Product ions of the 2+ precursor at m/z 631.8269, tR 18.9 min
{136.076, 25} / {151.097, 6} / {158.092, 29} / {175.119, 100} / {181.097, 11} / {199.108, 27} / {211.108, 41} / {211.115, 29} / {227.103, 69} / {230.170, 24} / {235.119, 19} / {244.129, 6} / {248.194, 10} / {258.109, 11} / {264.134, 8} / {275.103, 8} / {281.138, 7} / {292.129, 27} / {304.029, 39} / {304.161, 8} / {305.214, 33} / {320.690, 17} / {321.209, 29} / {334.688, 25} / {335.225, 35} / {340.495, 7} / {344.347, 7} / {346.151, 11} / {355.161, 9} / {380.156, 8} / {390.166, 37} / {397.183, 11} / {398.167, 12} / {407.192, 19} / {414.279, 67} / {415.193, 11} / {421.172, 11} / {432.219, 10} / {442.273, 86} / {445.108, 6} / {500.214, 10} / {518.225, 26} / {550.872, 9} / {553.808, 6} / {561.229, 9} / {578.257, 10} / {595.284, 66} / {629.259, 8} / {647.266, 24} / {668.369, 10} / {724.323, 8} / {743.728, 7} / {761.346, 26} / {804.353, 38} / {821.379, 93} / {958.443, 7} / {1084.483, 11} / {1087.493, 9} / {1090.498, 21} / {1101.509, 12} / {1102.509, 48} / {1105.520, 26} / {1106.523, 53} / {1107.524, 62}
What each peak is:
175.12,y1 +R
304.16,y2 +E
432.22,y3 +Q
595.28,y4 +Y
724.32,y5 +E
821.38,y6 +P
442.27,b1 +(tmtpro)-H
668.37,b3 +PE
158.09,y1-NH3
415.19,y3-NH3
578.26,y4-NH3
804.35,y6-NH3
414.28,a1
390.17,int(PEY)
421.17,int(EYQ)
518.23,int(PEYQ)
647.27,int(PEYQE)
136.08,imm Y
305.21,whole tag
Top candidate: (tmtpro)-HPEYQER, 99%
Calculated mass: 1261.6376 Da; Explained intensity: 45%; Cleavages seen: 6 of 6; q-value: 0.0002; Residues whose order the peaks leave open: none

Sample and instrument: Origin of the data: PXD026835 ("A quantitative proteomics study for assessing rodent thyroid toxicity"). Sample: Rattus norvegicus. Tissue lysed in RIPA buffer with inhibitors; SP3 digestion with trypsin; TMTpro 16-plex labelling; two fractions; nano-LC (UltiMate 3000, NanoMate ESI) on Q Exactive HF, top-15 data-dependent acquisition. The sample: strain: Wistar (RjHan:WI), male; material: liver; fraction: 2. The protease used was trypsin. The peptide ions were fragmented by HCD; the mass spectrometer was Q Exactive HF.